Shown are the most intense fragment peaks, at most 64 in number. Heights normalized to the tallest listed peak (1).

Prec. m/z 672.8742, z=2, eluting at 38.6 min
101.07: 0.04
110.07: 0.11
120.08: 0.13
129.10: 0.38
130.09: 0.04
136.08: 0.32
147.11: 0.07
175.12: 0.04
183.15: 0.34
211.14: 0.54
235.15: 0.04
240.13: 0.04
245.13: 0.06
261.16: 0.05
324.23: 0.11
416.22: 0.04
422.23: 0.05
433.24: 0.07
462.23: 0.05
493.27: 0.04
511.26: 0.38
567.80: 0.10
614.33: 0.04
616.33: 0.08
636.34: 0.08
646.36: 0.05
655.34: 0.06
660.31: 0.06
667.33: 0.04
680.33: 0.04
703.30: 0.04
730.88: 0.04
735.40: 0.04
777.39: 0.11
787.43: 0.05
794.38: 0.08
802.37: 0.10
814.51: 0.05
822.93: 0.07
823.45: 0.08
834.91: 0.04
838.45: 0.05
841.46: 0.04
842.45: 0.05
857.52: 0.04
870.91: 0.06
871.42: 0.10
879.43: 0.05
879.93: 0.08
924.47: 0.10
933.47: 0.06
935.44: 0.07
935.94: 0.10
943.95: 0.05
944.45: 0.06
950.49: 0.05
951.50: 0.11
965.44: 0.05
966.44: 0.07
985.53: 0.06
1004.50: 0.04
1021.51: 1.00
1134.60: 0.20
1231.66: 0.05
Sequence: LPLPFMNVASQK 99%
Formula: C62H101N15O16S
Calculated mass: 1343.7271 Da
Taxon: Cellulophaga lytica
Residues the ladder does not order: M6-V8, A9-Q11
Assignments:
y1: 147.11
y4: 433.24
y7: 777.39
y8: 924.47
y9: 1021.51
y9²⁺: 511.26
y10: 1134.60
y10²⁺: 567.80
y11: 1231.66
y11²⁺: 616.33
b2: 211.14
b3: 324.23
y1-H2O: 129.10
y1-NH3: 130.09
y4-NH3: 416.22
y9-NH3: 1004.50
a2: 183.15
int(PF): 245.13
int(PFMNVA): 660.31
imm Q: 101.07
imm F: 120.08

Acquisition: Organisms in this study: Cellulophaga lytica and Pseudosulfitobacter pseudonitzschiae. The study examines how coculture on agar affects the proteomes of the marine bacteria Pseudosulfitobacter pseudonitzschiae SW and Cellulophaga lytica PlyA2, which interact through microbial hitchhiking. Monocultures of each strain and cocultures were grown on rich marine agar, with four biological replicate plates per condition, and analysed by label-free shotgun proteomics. Digestion: trypsin. Acquisition: HCD on Orbitrap Exploris 480.